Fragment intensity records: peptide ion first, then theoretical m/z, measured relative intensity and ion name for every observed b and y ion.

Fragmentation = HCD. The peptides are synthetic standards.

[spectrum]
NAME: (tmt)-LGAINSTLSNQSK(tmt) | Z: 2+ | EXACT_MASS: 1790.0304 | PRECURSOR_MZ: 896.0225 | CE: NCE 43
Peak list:
343.254: 42 "b1"
376.276: 30 "y1"
400.276: 73 "b2"
463.308: 34 "y2"
471.313: 100 "b3"
584.397: 32 "b4"
591.366: 15 "y3"
698.440: 28 "b5"
705.409: 15 "y4"
785.472: 16 "b6"
792.441: 20 "y5"
886.520: 16 "b7"
905.525: 9 "y6"
999.604: 6 "b8"
1006.573: 4 "y7"
1086.636: 4 "b9"
1093.605: 5 "y8"
1200.679: 4 "b10"
1207.648: 5 "y9"
1448.791: 2 "y12"

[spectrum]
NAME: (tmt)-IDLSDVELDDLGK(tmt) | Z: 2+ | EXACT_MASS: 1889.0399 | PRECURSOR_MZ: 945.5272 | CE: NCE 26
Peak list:
343.254: 39 "b1"
376.276: 43 "y1"
433.297: 36 "y2"
458.281: 91 "b2"
546.381: 100 "y3"
571.365: 27 "b3"
658.397: 17 "b4"
661.408: 60 "y4"
773.424: 72 "b5"
776.435: 16 "y5"
872.493: 21 "b6"
889.519: 19 "y6"
1001.535: 14 "b7"
1018.562: 13 "y7"
1117.630: 26 "y8"
1229.646: 13 "b9"
1232.657: 6 "y9"
1319.689: 6 "y10"
1344.673: 9 "b10"
1432.773: 6 "y11"

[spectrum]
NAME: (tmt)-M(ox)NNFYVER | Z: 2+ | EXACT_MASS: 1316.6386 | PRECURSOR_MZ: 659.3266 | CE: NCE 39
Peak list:
175.119: 100 "y1"
304.162: 6 "y2"
377.206: 2 "b1"
403.230: 4 "y3"
491.249: 2 "b2"
566.293: 6 "y4"
605.291: 7 "b3"
713.362: 7 "y5"
752.360: 8 "b4"
827.405: 5 "y6"
915.423: 5 "b5"
941.448: 12 "y7"
1014.492: 1 "b6"
1143.534: 1 "b7"

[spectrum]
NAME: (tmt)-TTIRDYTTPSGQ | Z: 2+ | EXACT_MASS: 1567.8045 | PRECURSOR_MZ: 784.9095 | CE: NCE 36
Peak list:
147.076: 29 "y1"
204.098: 34 "y2"
291.130: 24 "y3"
331.218: 20 "b1"
388.183: 100 "y4"
432.266: 12 "b2"
489.230: 16 "y5"
490.274: 5 "b6^2+"
540.798: 13 "b7^2+"
545.350: 16 "b3"
591.322: 27 "b8^2+"
639.848: 8 "b9^2+"
683.364: 22 "b10^2+"
701.451: 5 "b4"
711.875: 25 "b11^2+"
816.478: 20 "b5"
979.541: 5 "b6"
1024.469: 5 "y9"
1080.589: 7 "b7"
1181.636: 22 "b8"
1238.601: 14 "y11"
1422.743: 5 "b11"

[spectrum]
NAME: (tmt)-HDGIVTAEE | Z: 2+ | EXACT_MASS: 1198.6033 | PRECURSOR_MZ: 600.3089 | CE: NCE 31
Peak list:
148.060: 29 "y1"
277.103: 29 "y2"
326.684: 40 "b4^2+"
348.140: 11 "y3"
367.229: 9 "b1"
376.219: 54 "b5^2+"
426.742: 69 "b6^2+"
449.188: 14 "y4"
462.261: 37 "b7^2+"
482.256: 20 "b2"
526.782: 29 "b8^2+"
539.278: 26 "b3"
652.362: 100 "b4"
751.430: 83 "b5"
852.478: 26 "b6"
923.515: 26 "b7"
1052.557: 9 "b8"

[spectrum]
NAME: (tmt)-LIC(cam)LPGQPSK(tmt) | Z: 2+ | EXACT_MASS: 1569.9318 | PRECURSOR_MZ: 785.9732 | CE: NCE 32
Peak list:
343.254: 40 "b1"
376.276: 12 "y1"
421.750: 2 "y6^2+"
456.338: 29 "b2"
463.308: 2 "y2"
560.361: 68 "y3"
616.369: 55 "b3"
688.419: 4 "y4"
729.453: 51 "b4"
745.441: 8 "y5"
826.506: 2 "b5"
842.493: 100 "y6"
883.527: 5 "b6"
955.577: 12 "y7"
1011.586: 22 "b7"
1115.608: 19 "y8"
1195.671: 2 "b9"
1228.692: 13 "y9"

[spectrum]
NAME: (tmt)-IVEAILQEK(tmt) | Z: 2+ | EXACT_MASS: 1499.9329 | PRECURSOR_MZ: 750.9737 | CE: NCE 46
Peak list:
343.254: 100 "b1"
376.276: 42 "y1"
442.323: 45 "b2"
505.318: 23 "y2"
571.365: 99 "b3"
633.377: 18 "y3"
642.402: 81 "b4"
746.461: 17 "y4"
755.486: 26 "b5"
859.545: 4 "y5"
868.570: 7 "b6"
930.582: 4 "y6"
996.629: 2 "b7"
1059.625: 2 "y7"
1158.693: 2 "y8"

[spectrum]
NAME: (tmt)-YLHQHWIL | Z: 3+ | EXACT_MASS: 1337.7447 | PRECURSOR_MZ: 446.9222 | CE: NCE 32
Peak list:
132.102: 16 "y1"
245.186: 6 "y2"
322.192: 5 "b3^2+"
386.221: 28 "b4^2+"
393.234: 9 "b1"
454.751: 100 "b5^2+"
506.318: 15 "b2"
547.790: 17 "b6^2+"
604.332: 4 "b7^2+"
643.377: 18 "b3"
771.435: 35 "b4"
908.494: 4 "b5"

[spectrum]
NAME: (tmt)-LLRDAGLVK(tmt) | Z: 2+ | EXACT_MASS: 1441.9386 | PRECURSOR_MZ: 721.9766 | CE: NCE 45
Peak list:
343.254: 100 "b1"
364.237: 3 "b4^2+"
376.276: 73 "y1"
428.266: 3 "b6^2+"
456.338: 48 "b2"
475.344: 26 "y2"
484.808: 2 "b7^2+"
494.311: 2 "y7^2+"
550.853: 3 "y8^2+"
588.428: 8 "y3"
612.439: 23 "b3"
645.450: 14 "y4"
716.487: 24 "y5"
727.466: 34 "b4"
798.503: 4 "b5"
831.514: 14 "y6"
855.525: 9 "b6"
968.609: 12 "b7"
987.615: 6 "y7"
1067.677: 11 "b8"
1100.699: 2 "y8"

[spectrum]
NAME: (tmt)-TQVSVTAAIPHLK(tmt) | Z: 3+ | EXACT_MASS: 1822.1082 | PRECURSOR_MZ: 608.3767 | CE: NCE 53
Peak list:
313.713: 17 "y3^2+"
331.218: 30 "b1"
376.276: 81 "y1"
459.276: 100 "b2"
489.360: 81 "y2"
540.342: 1 "y8^2+"
558.345: 61 "b3"
626.419: 13 "y3"
645.377: 81 "b4"
723.471: 9 "y4"
744.445: 26 "b5"
845.493: 20 "b6"
916.530: 7 "b7"

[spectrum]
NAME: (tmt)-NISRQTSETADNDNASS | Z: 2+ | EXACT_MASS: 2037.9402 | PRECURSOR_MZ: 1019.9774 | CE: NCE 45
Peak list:
106.050: 6 "y1"
193.082: 10 "y2"
344.213: 100 "b1"
457.297: 47 "b2"
544.329: 32 "b3"
573.309: 43 "b8^2+"
623.833: 28 "b9^2+"
659.352: 14 "b10^2+"
700.430: 24 "b4"
716.865: 63 "b11^2+"
773.887: 10 "b12^2+"
828.489: 5 "b5"
831.400: 27 "b13^2+"
888.422: 6 "b14^2+"
1145.611: 9 "b8"
1432.723: 11 "b11"